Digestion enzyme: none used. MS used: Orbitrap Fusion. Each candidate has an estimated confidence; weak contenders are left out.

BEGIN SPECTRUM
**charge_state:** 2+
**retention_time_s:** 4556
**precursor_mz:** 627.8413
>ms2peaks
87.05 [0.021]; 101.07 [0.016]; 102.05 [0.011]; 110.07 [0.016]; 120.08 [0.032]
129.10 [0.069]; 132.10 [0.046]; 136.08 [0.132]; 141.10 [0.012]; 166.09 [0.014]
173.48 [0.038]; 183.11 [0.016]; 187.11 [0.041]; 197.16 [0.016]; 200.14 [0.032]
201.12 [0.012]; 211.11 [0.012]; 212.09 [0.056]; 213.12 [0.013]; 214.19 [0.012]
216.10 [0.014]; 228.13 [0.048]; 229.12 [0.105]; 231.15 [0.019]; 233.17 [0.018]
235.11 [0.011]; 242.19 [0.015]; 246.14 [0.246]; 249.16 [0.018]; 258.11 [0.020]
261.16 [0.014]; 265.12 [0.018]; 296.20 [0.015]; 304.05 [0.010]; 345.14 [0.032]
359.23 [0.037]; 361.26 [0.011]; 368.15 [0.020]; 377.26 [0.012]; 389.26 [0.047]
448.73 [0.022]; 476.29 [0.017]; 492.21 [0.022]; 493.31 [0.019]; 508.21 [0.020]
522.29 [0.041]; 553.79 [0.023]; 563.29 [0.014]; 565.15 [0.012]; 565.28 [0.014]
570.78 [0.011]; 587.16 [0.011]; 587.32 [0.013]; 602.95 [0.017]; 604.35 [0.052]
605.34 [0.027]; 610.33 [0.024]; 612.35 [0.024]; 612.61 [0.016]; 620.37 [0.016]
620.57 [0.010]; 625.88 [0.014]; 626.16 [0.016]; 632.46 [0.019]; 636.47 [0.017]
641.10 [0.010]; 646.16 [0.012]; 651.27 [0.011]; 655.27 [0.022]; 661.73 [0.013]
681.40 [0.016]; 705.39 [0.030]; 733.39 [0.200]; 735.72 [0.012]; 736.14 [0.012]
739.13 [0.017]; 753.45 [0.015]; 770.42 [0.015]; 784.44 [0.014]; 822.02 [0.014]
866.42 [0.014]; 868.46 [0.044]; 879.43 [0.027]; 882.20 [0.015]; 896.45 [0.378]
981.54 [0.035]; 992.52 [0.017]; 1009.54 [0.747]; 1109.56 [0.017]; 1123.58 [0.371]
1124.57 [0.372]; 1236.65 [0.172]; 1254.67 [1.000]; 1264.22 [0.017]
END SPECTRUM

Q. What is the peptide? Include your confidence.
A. KIFSQEYINL (confidence 99%)

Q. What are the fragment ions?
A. y1 132.10; y2 246.14; y3 359.23; y4 522.29; y7 866.42; b2 242.19; b3 389.26; b4 476.29; b5 604.35; b6 733.39; b7 896.45; b7²⁺ 448.73; b8 1009.54; b9 1123.58; y2-H2O 228.13; y2-NH3 229.12; b5-NH3 587.32; b7-NH3 879.43; b8-NH3 992.52; b9-NH3²⁺ 553.79; a2 214.19; a3 361.26; a6 705.39; a7 868.46; a8 981.54; prec 1254.67; int(SQ) 216.10; int(IF-CO) 233.17; int(FS) 235.11; int(QE) 258.11; int(IF) 261.16; int(SQE) 345.14; int(FSQE) 492.21; int(SQEY) 508.21; imm. N 87.05; imm. Q 101.07; imm. E 102.05; imm. F 120.08; imm. Y 136.08

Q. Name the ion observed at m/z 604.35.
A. That's b5 at m/z 604.35, in other words the first 5 residues (KIFSQ), charge 1+.

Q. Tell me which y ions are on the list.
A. y1, y2, y3, y4 and y7.

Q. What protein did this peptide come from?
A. Signal peptide peptidase (HM13, Q8TCT9), residues 94 to 103.

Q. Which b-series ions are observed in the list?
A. b2, b3, b4, b5, b6, b7, b8 and b9.